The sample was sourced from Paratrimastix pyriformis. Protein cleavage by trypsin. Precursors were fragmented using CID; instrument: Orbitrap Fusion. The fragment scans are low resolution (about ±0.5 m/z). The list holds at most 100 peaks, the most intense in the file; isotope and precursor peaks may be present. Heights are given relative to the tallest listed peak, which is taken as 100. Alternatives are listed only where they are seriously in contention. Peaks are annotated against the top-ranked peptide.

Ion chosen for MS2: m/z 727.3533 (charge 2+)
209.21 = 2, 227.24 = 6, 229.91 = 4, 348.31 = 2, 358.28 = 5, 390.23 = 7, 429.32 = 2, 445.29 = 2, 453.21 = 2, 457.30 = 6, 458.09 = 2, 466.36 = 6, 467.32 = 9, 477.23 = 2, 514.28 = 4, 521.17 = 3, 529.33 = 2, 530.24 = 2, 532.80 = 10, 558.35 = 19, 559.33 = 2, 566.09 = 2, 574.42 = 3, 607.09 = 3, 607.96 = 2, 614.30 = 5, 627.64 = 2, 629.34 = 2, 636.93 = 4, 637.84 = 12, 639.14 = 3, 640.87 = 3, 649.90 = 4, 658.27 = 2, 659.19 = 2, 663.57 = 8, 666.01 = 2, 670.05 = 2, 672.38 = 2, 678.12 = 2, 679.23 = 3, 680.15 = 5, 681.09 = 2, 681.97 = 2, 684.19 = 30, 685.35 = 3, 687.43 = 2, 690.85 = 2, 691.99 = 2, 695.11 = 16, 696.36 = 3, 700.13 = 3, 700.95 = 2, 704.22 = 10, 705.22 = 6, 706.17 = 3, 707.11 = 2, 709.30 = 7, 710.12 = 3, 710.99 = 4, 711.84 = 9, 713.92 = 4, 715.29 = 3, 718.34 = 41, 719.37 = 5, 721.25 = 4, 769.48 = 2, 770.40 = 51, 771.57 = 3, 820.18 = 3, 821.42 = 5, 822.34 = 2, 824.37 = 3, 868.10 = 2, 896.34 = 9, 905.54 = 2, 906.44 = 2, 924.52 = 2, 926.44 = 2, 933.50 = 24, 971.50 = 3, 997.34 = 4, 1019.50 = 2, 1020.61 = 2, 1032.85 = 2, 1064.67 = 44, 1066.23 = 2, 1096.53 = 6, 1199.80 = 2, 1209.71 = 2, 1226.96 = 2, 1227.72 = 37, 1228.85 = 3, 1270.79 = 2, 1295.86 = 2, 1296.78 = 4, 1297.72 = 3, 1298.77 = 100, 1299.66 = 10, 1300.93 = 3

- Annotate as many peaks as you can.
  227.24 -> y2; 390.23 -> y3; 521.17 -> y4; 684.19 -> y5; 896.34 -> y7; 997.34 -> y8; 1096.53 -> y9; 358.28 -> b1; 457.30 -> b2; 558.35 -> b3; 770.40 -> b5; 933.50 -> b6; 1064.67 -> b7; 1227.72 -> b8; 1298.77 -> b9; 429.32 -> a2; 718.34 -> parent-H2O++; 559.33 -> b3 13C; 685.35 -> y5 13C; 771.57 -> b5 13C; 1228.85 -> b8 13C; 1299.66 -> b9 13C

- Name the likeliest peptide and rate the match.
  [+229.1629]-QVTPDYMYAH (high, 99%)

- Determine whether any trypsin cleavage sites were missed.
  The peptide contains none.

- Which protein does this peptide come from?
  AP-2 complex subunit alpha-1 (PAPYR_3269, A0ABQ8USV9), residues 237 to 246.

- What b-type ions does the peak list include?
  b1, b2, b3, b5, b6, b7, b8 and b9.